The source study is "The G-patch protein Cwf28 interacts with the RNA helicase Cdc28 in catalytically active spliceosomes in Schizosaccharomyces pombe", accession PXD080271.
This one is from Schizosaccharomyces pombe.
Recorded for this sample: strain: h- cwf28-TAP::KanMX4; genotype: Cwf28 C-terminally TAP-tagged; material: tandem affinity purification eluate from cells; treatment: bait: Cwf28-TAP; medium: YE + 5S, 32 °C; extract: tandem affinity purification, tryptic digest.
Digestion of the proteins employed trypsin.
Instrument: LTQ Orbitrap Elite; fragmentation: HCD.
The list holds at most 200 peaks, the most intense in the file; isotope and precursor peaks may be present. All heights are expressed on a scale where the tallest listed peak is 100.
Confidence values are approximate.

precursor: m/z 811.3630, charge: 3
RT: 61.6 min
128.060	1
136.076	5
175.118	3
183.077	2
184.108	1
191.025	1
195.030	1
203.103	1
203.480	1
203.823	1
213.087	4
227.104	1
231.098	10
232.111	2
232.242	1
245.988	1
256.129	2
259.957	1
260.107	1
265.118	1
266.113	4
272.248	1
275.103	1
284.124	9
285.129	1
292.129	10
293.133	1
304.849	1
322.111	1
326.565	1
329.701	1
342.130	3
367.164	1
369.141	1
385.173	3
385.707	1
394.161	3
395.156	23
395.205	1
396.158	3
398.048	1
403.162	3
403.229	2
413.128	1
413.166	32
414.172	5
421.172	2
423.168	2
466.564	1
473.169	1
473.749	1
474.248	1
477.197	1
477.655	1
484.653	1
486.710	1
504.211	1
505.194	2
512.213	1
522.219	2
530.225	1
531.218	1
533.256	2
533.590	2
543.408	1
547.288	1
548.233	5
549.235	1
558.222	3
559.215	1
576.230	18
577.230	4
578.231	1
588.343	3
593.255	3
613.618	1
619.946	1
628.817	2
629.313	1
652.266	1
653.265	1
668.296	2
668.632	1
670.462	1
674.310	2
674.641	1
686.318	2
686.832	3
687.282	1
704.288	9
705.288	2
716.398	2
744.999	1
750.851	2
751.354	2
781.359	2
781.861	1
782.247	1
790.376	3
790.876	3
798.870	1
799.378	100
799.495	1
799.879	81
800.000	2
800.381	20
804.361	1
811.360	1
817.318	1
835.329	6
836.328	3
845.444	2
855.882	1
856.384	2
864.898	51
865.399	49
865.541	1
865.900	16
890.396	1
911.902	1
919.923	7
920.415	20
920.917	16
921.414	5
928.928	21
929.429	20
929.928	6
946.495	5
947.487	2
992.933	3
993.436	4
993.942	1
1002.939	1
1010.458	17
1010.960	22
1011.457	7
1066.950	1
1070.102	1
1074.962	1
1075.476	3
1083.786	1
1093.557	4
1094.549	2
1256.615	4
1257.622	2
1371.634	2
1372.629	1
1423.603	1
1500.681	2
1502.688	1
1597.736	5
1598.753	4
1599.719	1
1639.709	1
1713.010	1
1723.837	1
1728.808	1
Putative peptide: (-17.03)-QATEYQMPEDYFTEQGKLDR (high, 99%)
Molecular formula: C106H154N26O38S; Calculated mass: 2431.0638 Da; Share of listed intensity explained: 89%; Protein match: Pre-mRNA-splicing factor ATP-dependent RNA helicase-like protein cdc28 (cdc28, Q10752); Precursor neutral mass: 2431.067 Da; Residues the ladder does not order: Q1-A2, E9-D10, G16-K17, L18-D19
Identified fragments:
| m/z | ion |
|---|---|
| 175.12 | y1+ |
| 403.23 | y3+ |
| 588.34 | y5+ |
| 716.40 | y6+ |
| 845.44 | y7+ |
| 946.50 | y8+ |
| 473.75 | y8++ |
| 1093.56 | y9+ |
| 547.29 | y9++ |
| 1256.62 | y10+ |
| 628.82 | y10++ |
| 1500.68 | y12+ |
| 750.85 | y12++ |
| 1597.74 | y13+ |
| 799.38 | y13++ |
| 864.90 | y14++ |
| 928.93 | y15++ |
| 1010.46 | y16++ |
| 183.08 | b2+ |
| 284.12 | b3+ |
| 413.17 | b4+ |
| 576.23 | b5+ |
| 704.29 | b6+ |
| 835.33 | b7+ |
| 790.38 | y13-H2O++ |
| 855.88 | y14-H2O++ |
| 919.92 | y15-H2O++ |
| 920.42 | y15-NH3++ |
| 266.11 | b3-H2O+ |
| 395.16 | b4-H2O+ |
| 558.22 | b5-H2O+ |
| 817.32 | b7-H2O+ |
| 256.13 | a3+ |
| 385.17 | a4+ |
| 548.23 | a5+ |
| 811.36 | p+++ |
| 203.10 | int. TE-CO |
| 213.09 | int. TE-H2O |
| 227.10 | int. PE |
| 231.10 | int. TE |
| 232.11 | int. QM-CO |
| 260.11 | int. QM |
| 292.13 | int. YQ |
| 342.13 | int. PED |
| 394.16 | int. TEY |
| 403.16 | int. EYQ-H2O |
| 421.17 | int. EYQ |
| 423.17 | int. YQM |
| 473.17 | int. MPED |
| 505.19 | int. PEDY |
| 522.22 | int. TEYQ |
| 136.08 | immonium Y |
| 285.13 | b3+ isotope |
| 293.13 | int. YQ isotope |
| 396.16 | b4-H2O+ isotope |
| 414.17 | b4+ isotope |
| 474.25 | y8++ isotope |
| 549.24 | a5+ isotope |
| 577.23 | b5+ isotope |
| 578.23 | b5+ 2nd isotope |
| 629.31 | y10++ isotope |
| 705.29 | b6+ isotope |
| 751.35 | y12++ isotope |
| 790.88 | y13-H2O++ isotope |
| 799.88 | y13++ isotope |
| 800.38 | y13++ 2nd isotope |
| 836.33 | b7+ isotope |
| 856.38 | y14-H2O++ isotope |
| 865.40 | y14++ isotope |
| 865.90 | y14++ 2nd isotope |
| 920.92 | y15-NH3++ isotope |
| 921.41 | y15-NH3++ 2nd isotope |
| 929.43 | y15++ isotope |
| 929.93 | y15++ 2nd isotope |
| 1010.96 | y16++ isotope |
| 1011.46 | y16++ 2nd isotope |
| 1257.62 | y10+ isotope |
| 1598.75 | y13+ isotope |